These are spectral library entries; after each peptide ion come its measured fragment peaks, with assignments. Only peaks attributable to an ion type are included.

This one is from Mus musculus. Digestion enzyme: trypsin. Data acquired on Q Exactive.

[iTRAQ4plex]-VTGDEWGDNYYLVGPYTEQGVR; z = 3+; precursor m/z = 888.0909
136.0760 100 imm Y
145.1080 9 cleaved tag
159.0920 15 imm W
175.1190 16 y(1)
244.1770 8 b(1)
278.1130 9 internal NY
285.1550 6 internal QGV
459.2670 14 y(4)
517.2740 34 b(4)
588.3090 8 y(5)
646.3170 43 b(5)
689.3580 16 y(6)
804.4000 8 a(6)
832.3960 17 b(6)
834.4080 6 y(7)-H2O
852.4190 12 y(7)
949.4740 30 y(8)
989.4720 7 y(9)-NH3
1004.4420 21 b(8)
1006.4960 68 y(9)
1105.5620 26 y(10)
1118.4860 35 b(9)
1218.6470 9 y(11)
1281.5500 16 b(10)
ID confidence: confident

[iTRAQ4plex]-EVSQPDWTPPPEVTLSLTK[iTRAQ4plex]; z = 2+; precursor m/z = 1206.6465
145.1090 18 cleaved tag
159.0920 9 imm W
195.1130 9 internal PP
227.1020 10 internal PE
246.1560 25 a(1)
274.1510 81 b(1)
291.2140 28 y(1)
324.1550 16 internal PPE
345.2250 11 a(2)
373.2200 60 b(2)
392.2620 31 y(2)
421.2080 20 internal PPPE
423.2230 24 internal PPEV
442.2410 54 b(3)-H2O
460.2520 43 b(3)
505.3460 19 y(3)
520.2760 25 internal PPPEV
524.2700 9 internal PPEVT
560.3160 29 a(4)
570.3010 69 b(4)-H2O
588.3110 100 b(4)
592.3780 40 y(4)
621.3230 10 internal PPPEVT
637.3560 9 internal PPEVTL
705.4630 17 y(5)
800.3910 38 b(6)
806.5100 31 y(6)
905.5790 14 y(7)
1131.6730 26 y(9)
1228.7260 39 y(10)
1325.7791 58 y(11)
ID confidence: confident